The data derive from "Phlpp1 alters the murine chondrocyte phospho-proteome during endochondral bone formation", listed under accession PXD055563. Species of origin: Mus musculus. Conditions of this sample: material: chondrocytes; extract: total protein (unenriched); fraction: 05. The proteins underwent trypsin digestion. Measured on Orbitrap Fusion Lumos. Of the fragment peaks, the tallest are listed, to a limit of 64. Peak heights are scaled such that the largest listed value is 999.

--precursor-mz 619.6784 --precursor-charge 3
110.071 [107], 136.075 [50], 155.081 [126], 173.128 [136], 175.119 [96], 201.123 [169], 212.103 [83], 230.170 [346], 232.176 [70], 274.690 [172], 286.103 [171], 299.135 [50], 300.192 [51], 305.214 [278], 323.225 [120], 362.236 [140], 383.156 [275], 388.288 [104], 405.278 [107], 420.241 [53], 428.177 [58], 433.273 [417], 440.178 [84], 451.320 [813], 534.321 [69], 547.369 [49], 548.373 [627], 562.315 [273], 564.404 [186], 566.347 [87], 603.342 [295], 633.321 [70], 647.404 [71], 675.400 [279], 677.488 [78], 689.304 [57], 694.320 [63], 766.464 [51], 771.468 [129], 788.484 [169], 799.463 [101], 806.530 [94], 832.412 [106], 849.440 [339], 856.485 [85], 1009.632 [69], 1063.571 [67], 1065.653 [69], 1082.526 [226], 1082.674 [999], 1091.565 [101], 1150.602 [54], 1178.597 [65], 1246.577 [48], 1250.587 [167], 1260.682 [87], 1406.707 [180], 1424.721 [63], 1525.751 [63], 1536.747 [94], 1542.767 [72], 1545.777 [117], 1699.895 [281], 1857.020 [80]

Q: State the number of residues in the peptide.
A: 11 residues in total.

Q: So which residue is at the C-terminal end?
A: Lysine, symbol K.

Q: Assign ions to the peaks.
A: 305.214 cleaved tag | 420.241 b1 | 451.320 y1 | 562.315 y7(2+) | 566.347 y2 | 766.464 y4 | 832.412 b5-NH3 | 849.440 b5 | 1063.571 a7 | 1091.565 b7 | 1150.602 a8 | 1178.597 b8 | 1406.707 b10 | 1857.020 p

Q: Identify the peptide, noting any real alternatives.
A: (+304.21)-DRGTDLESLDK(+304.21) [0.99]

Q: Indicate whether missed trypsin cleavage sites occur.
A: Missed sites: 1, after R2.